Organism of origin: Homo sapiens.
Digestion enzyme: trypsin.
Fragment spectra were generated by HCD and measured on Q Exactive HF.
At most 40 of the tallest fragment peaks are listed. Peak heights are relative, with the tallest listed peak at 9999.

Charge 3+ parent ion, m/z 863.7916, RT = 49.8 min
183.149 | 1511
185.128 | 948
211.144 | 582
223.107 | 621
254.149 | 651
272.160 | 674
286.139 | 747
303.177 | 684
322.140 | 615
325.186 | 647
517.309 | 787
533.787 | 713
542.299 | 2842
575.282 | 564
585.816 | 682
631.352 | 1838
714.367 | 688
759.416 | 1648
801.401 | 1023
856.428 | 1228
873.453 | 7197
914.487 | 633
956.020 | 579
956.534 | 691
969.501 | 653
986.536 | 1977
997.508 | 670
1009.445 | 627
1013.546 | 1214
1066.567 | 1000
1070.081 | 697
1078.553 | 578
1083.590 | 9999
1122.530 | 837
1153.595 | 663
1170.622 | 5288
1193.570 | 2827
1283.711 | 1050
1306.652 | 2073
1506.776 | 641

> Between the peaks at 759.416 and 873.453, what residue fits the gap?
Gap: 114.037 | Match: asparagine (N) | Residue mass: 114.043

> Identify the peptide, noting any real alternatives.
ALSYASLDKEDLLSPINQNTLQR, high

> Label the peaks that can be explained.
internal PI-CO (183.149), b2 (185.128), internal PI (211.144), b3-H2O (254.149), b3 (272.160), y2 (303.177), internal SYA (322.140), internal PIN (325.186), y4 (517.309), y9-NH3++ (533.787), y9++ (542.299), b6-H2O (575.282), y10++ (585.816), y5 (631.352), y6 (759.416), y7-NH3 (856.428), y7 (873.453), y8 (986.536), y9-NH3 (1066.567), y9 (1083.590), y10-NH3 (1153.595), y10 (1170.622), b11 (1193.570), y11 (1283.711), b12 (1306.652), b14 (1506.776)

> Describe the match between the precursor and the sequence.
Using the theoretical m/z of 863.7888, one obtains an error of +3.2 ppm.

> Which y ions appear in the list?
y2, y4, y5, y6, y7, y8, y9, y10 and y11.

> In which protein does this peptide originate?
Rapamycin-insensitive companion of mTOR (RICTOR, Q6R327), residues 1383 to 1405.